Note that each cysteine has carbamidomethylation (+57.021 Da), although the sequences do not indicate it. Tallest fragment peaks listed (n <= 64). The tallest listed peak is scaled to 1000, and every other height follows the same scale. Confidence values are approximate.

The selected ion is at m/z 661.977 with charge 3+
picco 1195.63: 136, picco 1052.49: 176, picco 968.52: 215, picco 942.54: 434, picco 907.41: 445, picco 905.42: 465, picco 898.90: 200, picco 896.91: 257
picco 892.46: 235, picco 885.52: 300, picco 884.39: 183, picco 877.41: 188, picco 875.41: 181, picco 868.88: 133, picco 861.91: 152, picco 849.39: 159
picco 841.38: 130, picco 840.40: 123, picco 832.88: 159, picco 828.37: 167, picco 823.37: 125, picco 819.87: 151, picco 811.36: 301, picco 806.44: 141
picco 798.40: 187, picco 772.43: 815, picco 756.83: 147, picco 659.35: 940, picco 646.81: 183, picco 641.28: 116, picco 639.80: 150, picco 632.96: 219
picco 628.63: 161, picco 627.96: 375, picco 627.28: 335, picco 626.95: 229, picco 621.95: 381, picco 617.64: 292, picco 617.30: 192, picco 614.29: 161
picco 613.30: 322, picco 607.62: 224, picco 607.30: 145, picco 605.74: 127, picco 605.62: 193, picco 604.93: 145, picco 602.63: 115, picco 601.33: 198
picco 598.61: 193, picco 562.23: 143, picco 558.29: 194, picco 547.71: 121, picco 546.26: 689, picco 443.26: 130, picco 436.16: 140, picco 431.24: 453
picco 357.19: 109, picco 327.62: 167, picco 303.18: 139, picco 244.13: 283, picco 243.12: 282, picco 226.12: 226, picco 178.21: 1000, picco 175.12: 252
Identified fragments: 175.12 y1+ +R, 303.18 y2+ +Q, 431.24 y3+ +Q, 546.26 y4+ +D, 659.35 y5+ +L, 772.43 y6+ +L, 885.52 y7+ +L, 244.13 b2+ +KD, 443.26 b4+ +KA, 841.38 b14++, 226.12 b2-H2O+
Rank 1: KDKADCVQTLLLDQQR + an iron(III) ion in place of three protons (+52.911 Da) (site open)
Assignment confidence: 0.90
Also possible: none close
Observed mass: 1982.909 Da

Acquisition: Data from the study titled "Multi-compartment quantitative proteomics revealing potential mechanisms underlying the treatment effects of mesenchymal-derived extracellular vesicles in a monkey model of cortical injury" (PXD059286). In terms of species, the sample is from Macaca mulatta. Digested with trypsin. Acquisition details: instrument Orbitrap Fusion Lumos, fragmentation HCD.